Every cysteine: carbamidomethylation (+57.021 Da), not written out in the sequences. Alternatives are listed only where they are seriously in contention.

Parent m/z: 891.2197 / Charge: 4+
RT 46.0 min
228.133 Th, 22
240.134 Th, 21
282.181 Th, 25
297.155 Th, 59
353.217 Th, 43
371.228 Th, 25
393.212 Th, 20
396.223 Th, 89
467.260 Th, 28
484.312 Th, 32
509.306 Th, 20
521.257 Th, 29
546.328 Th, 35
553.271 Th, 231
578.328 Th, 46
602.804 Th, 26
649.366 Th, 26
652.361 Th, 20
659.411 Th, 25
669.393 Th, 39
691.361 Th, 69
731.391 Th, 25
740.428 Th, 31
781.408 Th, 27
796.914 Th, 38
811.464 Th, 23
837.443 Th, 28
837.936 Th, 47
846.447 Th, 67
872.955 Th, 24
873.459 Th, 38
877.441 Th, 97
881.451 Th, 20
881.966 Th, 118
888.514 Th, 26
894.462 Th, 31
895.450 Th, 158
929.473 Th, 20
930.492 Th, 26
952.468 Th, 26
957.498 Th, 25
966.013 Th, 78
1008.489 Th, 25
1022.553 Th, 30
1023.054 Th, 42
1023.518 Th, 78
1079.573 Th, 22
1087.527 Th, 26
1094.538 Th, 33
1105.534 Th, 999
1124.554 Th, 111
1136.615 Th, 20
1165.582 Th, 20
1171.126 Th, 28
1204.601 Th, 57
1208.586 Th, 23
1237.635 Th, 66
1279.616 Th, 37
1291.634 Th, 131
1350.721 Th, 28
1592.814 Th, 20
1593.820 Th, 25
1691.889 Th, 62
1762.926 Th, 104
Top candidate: AVSLLNAAAGNGIAHTMVAPALNLSVPMWGLSGTEK (prob. 0.99)
PTMs: none; Elemental formula: C157H257N43O47S2; Matched intensity: 75%; Backbone bonds with an ion: 20 of 35; From protein: Uncharacterized protein (FEAC_24950, A0A0D8FU75); Precursor neutral mass: 3560.850 Da; Order taken from the database: A1-L4, N6-A7, G10-T16, G30-L31, S32-K36
Assigned peaks:
228.133 int. LN
240.134 b3-H2O
282.181 int. PAL
353.217 b4-H2O
371.228 b4
396.223 int. PALN
484.312 b5
509.306 int. PALNL
521.257 y5
553.271 y10++
602.804 y11++
652.361 b7-NH3
669.393 b7
691.361 y7
731.391 b16++
740.428 b8
796.914 b17++
811.464 b9
837.443 b18-H2O++
837.936 b18-NH3++
846.447 b18++
872.955 b19-H2O++
873.459 b19-NH3++
877.441 y8
881.966 b19++
930.492 b20++
957.498 b21-NH3++
966.013 b21++
1008.489 y9
1022.553 b22++
1023.054 b22++ isotope
1079.573 b23++
1087.527 y10-H2O
1105.534 y10
1171.126 b25-NH3++
1204.601 y11
1291.634 y12
1592.814 b17
1593.820 b17 isotope
1691.889 b18
1762.926 b19

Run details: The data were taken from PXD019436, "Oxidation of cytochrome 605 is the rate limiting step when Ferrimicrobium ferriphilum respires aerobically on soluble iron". Species: Ferrimicrobium acidiphilum DSM 19497. Protein digestion was performed with trypsin. Instrument: Orbitrap Fusion, HCD.